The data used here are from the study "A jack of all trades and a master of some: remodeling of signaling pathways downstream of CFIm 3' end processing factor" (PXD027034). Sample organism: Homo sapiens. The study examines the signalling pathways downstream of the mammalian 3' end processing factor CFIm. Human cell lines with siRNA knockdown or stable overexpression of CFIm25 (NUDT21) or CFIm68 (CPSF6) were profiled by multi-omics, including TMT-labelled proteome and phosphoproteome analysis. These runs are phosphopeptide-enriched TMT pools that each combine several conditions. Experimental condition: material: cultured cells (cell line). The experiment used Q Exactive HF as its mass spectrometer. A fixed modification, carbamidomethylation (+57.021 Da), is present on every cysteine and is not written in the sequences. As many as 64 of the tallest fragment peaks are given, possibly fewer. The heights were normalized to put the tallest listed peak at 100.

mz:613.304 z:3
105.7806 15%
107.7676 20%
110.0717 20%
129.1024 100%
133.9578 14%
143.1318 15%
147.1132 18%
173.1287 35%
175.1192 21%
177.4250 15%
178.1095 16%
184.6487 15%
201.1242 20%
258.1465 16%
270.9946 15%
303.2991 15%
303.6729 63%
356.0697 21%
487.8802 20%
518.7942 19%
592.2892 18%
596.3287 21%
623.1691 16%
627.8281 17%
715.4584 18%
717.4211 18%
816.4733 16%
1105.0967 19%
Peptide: not identified
Precursor neutral mass: 1836.890 Da